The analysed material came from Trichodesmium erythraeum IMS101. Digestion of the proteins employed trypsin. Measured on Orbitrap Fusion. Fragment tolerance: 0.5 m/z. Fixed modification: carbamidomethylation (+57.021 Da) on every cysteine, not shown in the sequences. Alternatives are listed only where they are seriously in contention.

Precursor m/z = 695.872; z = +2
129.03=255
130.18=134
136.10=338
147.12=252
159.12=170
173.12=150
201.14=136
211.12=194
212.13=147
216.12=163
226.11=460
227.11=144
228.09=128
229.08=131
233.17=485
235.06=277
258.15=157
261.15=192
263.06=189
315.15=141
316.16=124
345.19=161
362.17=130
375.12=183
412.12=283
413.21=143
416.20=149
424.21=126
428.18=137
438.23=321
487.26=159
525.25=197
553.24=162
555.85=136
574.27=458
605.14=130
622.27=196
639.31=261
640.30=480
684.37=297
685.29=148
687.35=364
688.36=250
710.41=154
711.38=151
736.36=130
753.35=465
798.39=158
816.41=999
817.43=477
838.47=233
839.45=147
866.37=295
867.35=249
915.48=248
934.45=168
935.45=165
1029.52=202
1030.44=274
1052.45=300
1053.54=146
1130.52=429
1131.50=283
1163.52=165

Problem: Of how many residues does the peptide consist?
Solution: 11 residues in total.

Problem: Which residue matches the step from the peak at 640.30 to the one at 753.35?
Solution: They sit 113.05 apart, and that matches leucine or isoleucine (L/I) (residue mass 113.08).

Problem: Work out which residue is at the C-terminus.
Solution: Lysine, written K.

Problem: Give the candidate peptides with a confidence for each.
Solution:
#1 LPQWLLSDYQK: very strong, 99%

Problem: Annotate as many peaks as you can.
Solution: immonium Y (136.10), y1 (147.12), immonium W (159.12), b2 (211.12), y2-17 (258.15), y3 (438.23), b4 (525.25), y4 (553.24), y5-18 (622.27), y10^2 (639.31), y5 (640.30), precursor-18^2 (687.35), y6-17 (736.36), y6 (753.35), b7 (838.47), b7 iso1 (839.45), y7 (866.37), y8 (1052.45), y8 iso1 (1053.54), y9-17 (1163.52)

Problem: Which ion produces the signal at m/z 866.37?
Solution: The annotation at m/z 866.37 is y7, which stands for the last 7 residues (LLSDYQK), charge 1+.